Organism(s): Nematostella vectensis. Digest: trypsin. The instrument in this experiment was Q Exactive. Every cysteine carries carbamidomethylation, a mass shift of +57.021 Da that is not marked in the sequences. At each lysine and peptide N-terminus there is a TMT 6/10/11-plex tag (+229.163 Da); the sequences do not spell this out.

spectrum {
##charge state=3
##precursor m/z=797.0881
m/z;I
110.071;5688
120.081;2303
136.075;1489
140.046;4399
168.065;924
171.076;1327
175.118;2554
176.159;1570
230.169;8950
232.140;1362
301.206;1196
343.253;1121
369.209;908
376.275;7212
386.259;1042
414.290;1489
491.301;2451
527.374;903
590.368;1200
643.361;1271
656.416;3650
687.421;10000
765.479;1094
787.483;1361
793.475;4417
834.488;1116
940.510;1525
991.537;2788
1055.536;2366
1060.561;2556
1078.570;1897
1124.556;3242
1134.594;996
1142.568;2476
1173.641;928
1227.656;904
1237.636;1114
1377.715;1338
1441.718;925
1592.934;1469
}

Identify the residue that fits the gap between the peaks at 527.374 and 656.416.
The gap equals 129.042 and corresponds to glutamate (E), which has a residue mass of 129.043.

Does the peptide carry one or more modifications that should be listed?
Yes. Present: oxidation on M6.

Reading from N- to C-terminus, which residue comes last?
K, lysine.

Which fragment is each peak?
y1 +K: 376.275
y2 +D: 491.301
y3 +V: 590.368
y4 +P: 687.421
y5 +F: 834.488
y8 +ADN: 1134.594
b1 +I: 343.253
b2 +A: 414.290
b3 +L: 527.374
b4 +E: 656.416
b5 +H: 793.475
b6 +M(ox): 940.510
b7 +D: 1055.536
b8 +S: 1142.568
b11 +IAD: 1441.718
b7-64: 991.537
b8-64: 1078.570
b8-18: 1124.556
b9-18: 1237.636
b11-64: 1377.715
a5: 765.479
imm H: 110.071
imm F: 120.081
tag ion: 230.169

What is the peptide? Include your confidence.
IALEHM(ox)DSIADNFPVDK
Estimated probability: 0.99
Other possibilities: nothing close

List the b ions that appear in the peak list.
b1, b2, b3, b4, b5, b6, b7, b8 and b11.

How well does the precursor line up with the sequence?
Calc. m/z 797.0873, error +1.0 ppm.

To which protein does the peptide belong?
T-complex protein 1 subunit epsilon (NEMVEDRAFT_v1g233945, A7RGP0), residues 149 to 165.